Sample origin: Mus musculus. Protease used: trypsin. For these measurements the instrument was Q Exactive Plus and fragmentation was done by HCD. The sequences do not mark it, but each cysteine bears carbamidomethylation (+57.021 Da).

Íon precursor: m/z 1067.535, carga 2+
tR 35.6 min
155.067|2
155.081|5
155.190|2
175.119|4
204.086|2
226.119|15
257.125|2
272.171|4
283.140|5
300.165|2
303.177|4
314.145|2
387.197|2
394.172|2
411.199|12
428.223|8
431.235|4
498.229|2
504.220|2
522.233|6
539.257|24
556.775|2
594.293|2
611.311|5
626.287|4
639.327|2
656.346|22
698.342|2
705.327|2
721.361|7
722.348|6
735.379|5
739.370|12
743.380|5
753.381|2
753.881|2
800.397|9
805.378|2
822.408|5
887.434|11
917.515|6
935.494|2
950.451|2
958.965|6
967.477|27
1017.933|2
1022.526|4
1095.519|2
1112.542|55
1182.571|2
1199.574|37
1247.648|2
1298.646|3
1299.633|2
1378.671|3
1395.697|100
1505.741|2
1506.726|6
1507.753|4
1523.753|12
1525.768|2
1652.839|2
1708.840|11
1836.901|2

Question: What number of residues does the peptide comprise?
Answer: Number of residues: 20.

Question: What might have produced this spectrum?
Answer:
#1 LSPQGQQPVSPQSGSPQQQR, probability 99%

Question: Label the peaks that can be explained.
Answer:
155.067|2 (unknown)
155.081|5 (unknown)
155.190|2 (unknown)
175.119|4 (y1+)
204.086|2 (unknown)
226.119|15 (PQ internal)
257.125|2 (QQ internal)
272.171|4 (unknown)
283.140|5 (PQG internal)
300.165|2 (unknown)
303.177|4 (y2+)
314.145|2 (QGQ internal)
387.197|2 (unknown)
394.172|2 (unknown)
411.199|12 (PQGQ internal)
428.223|8 (unknown)
431.235|4 (y3+)
498.229|2 (unknown)
504.220|2 (unknown)
522.233|6 (unknown)
539.257|24 (PQGQQ internal)
556.775|2 (y10++)
594.293|2 (b6-NH3+)
611.311|5 (b6+)
626.287|4 (unknown)
639.327|2 (y5-NH3+)
656.346|22 (y5+)
698.342|2 (unknown)
705.327|2 (unknown)
721.361|7 (b7-H2O+)
722.348|6 (b7-NH3+)
735.379|5 (unknown)
739.370|12 (b7+)
743.380|5 (y6+)
753.381|2 (y14-H2O++)
753.881|2 (y14-H2O++ isotope)
800.397|9 (y7+)
805.378|2 (unknown)
822.408|5 (unknown)
887.434|11 (y8+)
917.515|6 (unknown)
935.494|2 (b9+)
950.451|2 (unknown)
958.965|6 (y18-NH3++)
967.477|27 (y18++)
1017.933|2 (unknown)
1022.526|4 (b10+)
1095.519|2 (y10-NH3+)
1112.542|55 (y10+)
1182.571|2 (unknown)
1199.574|37 (y11+)
1247.648|2 (unknown)
1298.646|3 (y12+)
1299.633|2 (unknown)
1378.671|3 (y13-NH3+)
1395.697|100 (y13+)
1505.741|2 (y14-H2O+)
1506.726|6 (y14-NH3+)
1507.753|4 (unknown)
1523.753|12 (y14+)
1525.768|2 (unknown)
1652.839|2 (unknown)
1708.840|11 (y16+)
1836.901|2 (y17+)

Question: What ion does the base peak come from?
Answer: Peak m/z 1395.697 -> y13+: the last 13 residues (PVSPQSGSPQQQR), charge 1+.

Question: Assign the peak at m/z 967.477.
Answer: Peak at m/z 967.477, assigned y18++: the last 18 residues (PQGQQPVSPQSGSPQQQR), charge 2+.

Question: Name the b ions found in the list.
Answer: b6, b7, b9 and b10.

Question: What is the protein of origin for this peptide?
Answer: Synapsin-3 (Syn3, Q8JZP2), residues 460 to 479.